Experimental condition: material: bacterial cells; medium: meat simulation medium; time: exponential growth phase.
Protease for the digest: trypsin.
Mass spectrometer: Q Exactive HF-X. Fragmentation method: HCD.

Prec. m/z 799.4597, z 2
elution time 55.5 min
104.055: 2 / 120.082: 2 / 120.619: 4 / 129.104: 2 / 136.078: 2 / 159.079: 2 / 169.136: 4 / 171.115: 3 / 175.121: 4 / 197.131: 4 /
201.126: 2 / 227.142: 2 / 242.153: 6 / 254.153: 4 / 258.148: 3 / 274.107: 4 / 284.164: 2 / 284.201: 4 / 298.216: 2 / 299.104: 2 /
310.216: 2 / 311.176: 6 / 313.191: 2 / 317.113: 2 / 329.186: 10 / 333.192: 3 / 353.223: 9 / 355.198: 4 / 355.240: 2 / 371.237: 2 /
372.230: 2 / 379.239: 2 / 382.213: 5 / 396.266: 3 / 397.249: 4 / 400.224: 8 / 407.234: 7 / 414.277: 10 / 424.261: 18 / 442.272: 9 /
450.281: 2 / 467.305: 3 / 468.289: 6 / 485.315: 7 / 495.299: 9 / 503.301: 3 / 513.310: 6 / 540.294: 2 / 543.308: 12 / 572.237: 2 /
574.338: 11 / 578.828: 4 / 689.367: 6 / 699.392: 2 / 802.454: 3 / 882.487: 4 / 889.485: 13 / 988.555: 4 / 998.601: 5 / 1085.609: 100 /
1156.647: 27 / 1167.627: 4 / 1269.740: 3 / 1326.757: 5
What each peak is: {"y1 +R": 175.12, "y3 +SA": 333.19, "y5 +GL": 503.30, "y6 +A": 574.34, "y7 +D": 689.37, "y8 +L": 802.45, "y9 +S": 889.49, "y10 +V": 988.56, "y11 +P": 1085.61, "y11++": 543.31, "y12 +A": 1156.65, "y12++": 578.83, "y13 +L": 1269.74, "y14 +G": 1326.76, "b2 +AS": 159.08, "b4 +LG": 329.19, "b5 +L": 442.27, "b6 +A": 513.31, "b3-H2O": 254.15, "b4-H2O": 311.18, "b5-H2O": 424.26, "b6-H2O": 495.30, "a5": 414.28, "a6": 485.32, "internal PV-CO": 169.14, "internal LG": 171.12, "internal PV": 197.13, "internal SL": 201.13, "internal GLA": 242.15, "internal SLG": 258.15, "internal PVS": 284.16, "internal LGL": 284.20, "internal LGLA": 355.24, "internal PVSL": 397.25}
Assignment: ASLGLAPVSLDAGLSAR (near certain, 99%)
PTMs: none
Precursor mass error: +13.3 ppm
Explained intensity: 76%
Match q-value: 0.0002
Protein match: Flagellar hook-length control protein FliK (C122C_0759, A0ABM9V3K4)
Location: 6-22
Precursor neutral mass: 1596.905 Da
Residues whose order the peaks leave open: A1-S2, G13-L14, S15-A16